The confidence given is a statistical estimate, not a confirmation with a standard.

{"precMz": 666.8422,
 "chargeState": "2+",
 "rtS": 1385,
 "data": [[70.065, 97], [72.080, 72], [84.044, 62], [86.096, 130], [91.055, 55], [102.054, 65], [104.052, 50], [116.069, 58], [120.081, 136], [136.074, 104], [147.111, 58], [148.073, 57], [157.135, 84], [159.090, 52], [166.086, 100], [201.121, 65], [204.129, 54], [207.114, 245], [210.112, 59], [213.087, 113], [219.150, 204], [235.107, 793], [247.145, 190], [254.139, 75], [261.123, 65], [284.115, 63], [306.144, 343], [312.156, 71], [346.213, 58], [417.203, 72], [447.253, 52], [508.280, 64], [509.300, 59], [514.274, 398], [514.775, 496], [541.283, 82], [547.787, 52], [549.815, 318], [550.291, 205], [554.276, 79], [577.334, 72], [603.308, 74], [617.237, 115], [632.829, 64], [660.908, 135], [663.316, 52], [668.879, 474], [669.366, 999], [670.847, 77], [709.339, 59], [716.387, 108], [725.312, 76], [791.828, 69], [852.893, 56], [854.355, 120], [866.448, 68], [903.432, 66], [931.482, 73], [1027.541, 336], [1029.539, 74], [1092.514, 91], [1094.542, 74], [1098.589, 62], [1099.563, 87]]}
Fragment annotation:
603.308 → y5
716.387 → y6 +L
1027.541 → y9 +PDV
514.274 → y9²⁺
235.107 → b2 +AY
306.144 → b3 +A
541.283 → y10-NH3²⁺
207.114 → a2
312.156 → internal-PDV
70.065 → immonium P
72.080 → immonium V
84.044 → immonium E-H2O
86.096 → immonium L/I
102.054 → immonium E
136.074 → immonium Y
514.775 → y9²⁺+i
Candidate sequences:
1) AYAPDVLEAVER: fairly high, 90%
Modified residues: none; Matched intensity: 39%; Bond coverage: 4 of 11; From protein: Alginate biosynthesis protein AlgA (PP_1776, Q88M00); Organism: Pseudomonas putida; Residues the ladder does not order: A1-Y2, P4-V6, E8-R12

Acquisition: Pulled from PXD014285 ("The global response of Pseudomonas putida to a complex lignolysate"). Biological source: Pseudomonas putida KT2440. Experimental condition: strain: KT2440; material: cell pellet; time: 10 hours. The digesting enzyme was trypsin. For these measurements the instrument was 6550 iFunnel Q-TOF LC/MS.